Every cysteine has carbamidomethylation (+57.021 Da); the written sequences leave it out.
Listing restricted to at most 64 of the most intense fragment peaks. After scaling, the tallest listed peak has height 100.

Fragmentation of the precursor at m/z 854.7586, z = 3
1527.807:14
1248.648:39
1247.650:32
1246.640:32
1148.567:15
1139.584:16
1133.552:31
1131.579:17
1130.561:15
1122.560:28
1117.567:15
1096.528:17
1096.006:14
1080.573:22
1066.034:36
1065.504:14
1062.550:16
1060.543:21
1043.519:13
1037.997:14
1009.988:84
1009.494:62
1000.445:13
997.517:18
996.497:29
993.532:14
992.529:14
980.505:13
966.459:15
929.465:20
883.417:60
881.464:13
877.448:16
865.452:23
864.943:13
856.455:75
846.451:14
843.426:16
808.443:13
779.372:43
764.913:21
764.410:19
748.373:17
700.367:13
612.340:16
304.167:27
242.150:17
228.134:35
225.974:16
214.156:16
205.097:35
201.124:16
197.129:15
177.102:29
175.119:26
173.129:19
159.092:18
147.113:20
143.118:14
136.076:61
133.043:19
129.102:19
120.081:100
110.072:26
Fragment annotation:
110.07,Imm-H
120.08,Imm-F
133.04,Imm-C(cam)
175.12,y1
177.10,a2
205.10,b2
214.16,int QL-CO
228.13,int VQ
242.15,int QL
304.17,b3
764.41,y13++
764.91,y13++ isotope
864.94,y15++
883.42,y7
929.47,y16++
996.50,y8
1009.49,y17++
1009.99,b18-H2O++
1066.03,y18++
1133.55,y9
1246.64,y10
1247.65,y10 isotope
1248.65,y10 2nd isotope
1527.81,y13
Top candidate: GFVQLCESNPAILHLPEMGFFR
Est. probability: 99%
Not ruled out: none found
Mods: only the fixed ones; Calculated mass: 2561.2559 Da; Mass error: -0.8 ppm; Explained intensity: 51%; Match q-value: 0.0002; Order taken from the database: G1-F2, S8-N9, P10-I12, P16-F21

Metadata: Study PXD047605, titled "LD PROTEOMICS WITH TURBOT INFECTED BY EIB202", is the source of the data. Species sampled: Scophthalmus maximus. Conditions of this sample: material: liver lipid droplets; time: 48 hours post-injection; treatment: PBS injection (control). Digested with trypsin. Instrument = Q Exactive HF; fragmentation = HCD.